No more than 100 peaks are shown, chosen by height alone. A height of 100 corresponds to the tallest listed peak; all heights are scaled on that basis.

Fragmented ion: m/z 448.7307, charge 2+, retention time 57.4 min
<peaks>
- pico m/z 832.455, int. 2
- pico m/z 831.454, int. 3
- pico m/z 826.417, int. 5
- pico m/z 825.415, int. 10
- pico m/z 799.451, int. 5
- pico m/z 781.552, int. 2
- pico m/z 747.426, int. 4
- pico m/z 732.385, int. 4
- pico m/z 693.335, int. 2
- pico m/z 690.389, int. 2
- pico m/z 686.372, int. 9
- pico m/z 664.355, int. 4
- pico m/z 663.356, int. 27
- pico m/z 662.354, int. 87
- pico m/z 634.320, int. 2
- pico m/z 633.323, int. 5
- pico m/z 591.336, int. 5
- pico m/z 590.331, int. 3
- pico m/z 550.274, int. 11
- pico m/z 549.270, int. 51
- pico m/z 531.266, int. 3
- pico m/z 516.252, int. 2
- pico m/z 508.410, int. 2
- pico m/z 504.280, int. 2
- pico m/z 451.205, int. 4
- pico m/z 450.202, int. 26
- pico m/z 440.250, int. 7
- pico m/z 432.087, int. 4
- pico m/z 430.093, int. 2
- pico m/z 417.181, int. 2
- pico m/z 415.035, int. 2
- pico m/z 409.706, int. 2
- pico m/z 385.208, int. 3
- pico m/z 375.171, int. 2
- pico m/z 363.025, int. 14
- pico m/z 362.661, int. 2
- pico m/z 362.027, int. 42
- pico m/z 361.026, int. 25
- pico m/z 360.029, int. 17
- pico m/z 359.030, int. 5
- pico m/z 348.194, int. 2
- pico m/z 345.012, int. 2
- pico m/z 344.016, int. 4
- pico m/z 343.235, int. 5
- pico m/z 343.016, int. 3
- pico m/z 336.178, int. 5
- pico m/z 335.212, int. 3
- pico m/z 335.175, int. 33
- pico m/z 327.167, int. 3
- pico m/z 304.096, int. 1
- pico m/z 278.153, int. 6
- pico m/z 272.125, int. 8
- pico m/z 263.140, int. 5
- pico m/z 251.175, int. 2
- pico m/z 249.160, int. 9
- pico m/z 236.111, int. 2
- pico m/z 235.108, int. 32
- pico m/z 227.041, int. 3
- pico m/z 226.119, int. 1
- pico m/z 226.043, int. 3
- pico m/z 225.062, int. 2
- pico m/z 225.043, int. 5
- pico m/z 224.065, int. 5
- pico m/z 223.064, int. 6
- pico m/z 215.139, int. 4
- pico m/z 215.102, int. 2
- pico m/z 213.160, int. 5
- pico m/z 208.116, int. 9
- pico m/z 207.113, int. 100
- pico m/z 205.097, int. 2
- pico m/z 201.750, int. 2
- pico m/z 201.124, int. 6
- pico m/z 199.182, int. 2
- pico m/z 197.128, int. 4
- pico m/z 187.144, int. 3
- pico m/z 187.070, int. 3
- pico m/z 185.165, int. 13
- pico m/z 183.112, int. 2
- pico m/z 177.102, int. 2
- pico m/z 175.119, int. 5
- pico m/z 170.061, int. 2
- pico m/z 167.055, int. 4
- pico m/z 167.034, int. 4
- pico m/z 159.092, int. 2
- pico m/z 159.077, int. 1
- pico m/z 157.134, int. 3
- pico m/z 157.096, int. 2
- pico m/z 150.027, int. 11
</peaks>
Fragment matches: y2 (278.153) | y3 (335.175) | y5 (549.270) | y6 (662.354) | y7 (825.415) | b2 (235.108) | b3 (348.194) | a2 (207.113) | internal IV-CO (185.165) | internal IV (213.160) | internal VN[+0.9840] (215.102) | internal VN[+0.9840]G (272.125) | internal N[+0.9840]GM (304.096) | internal IVN[+0.9840]G (385.208) | a2 iso1 (208.116) | b2 iso1 (236.111) | y3 iso1 (336.178) | y5 iso1 (550.274) | y6 iso1 (663.356) | y6 iso2 (664.355) | y7 iso1 (826.417)
Suggested sequence: AYIVN[+0.9840]GMK, probability 95%
Precursor error: -0.5 ppm
Intensity explained: 55%
Cleavages seen: 5 of 7
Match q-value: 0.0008
Protein: Uncharacterized protein aq_1259 (aq_1259, O67300)
Location: 223-230
Order not shown by the fragments: V4-N5, M7-K8

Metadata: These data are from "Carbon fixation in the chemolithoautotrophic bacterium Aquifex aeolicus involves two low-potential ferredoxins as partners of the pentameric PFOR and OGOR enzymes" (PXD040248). The biological material was derived from Aquifex aeolicus. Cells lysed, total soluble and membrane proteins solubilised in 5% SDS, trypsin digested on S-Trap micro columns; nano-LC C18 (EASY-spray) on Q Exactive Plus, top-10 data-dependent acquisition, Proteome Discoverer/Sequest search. The sample: strain: VF5; material: cells; medium: SME mineral medium with thiosulfate under H2/CO2; time: late exponential phase; extract: total protein extract (5% SDS), S-Trap digestion. The sample was digested using trypsin. The data were collected using HCD fragmentation.